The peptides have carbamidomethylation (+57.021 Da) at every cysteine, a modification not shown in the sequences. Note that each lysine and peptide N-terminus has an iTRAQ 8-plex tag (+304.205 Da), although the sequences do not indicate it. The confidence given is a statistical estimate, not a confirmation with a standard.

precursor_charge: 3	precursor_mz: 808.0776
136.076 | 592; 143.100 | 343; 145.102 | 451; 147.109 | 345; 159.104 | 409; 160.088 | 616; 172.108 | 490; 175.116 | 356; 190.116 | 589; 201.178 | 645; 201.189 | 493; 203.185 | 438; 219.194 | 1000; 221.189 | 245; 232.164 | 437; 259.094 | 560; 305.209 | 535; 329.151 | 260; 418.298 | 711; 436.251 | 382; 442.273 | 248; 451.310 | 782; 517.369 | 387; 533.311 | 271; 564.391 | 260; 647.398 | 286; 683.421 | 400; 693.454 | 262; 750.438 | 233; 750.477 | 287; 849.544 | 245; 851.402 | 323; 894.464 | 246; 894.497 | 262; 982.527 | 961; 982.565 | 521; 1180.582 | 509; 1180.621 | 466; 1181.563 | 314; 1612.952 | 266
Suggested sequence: MIDTDNSGTITFEELK (0.90)
Elemental formula: C91[13C]14H172N24[15N]2O36S | Theoretical neutral mass: 2421.2559 Da | Precursor error: -18.5 ppm | Share of listed intensity explained: 10% | Bonds covered: 4 of 15 | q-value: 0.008 | Measured neutral mass: 2421.211 Da | Residues whose order the peaks leave open: I2-E13
Interpreted peaks:
- 436.251: b1
- 451.310: y1
- 564.391: y2
- 693.454: y3

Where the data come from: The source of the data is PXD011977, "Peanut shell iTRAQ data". Organism of origin: Arachis hypogaea. The sample: run type: fraction series; material: shell; extract: high-pH reversed-phase peptide fraction; itraq channels: mixed treatment conditions. Protease used: trypsin. Measurements were performed with TripleTOF 5600 as the instrument.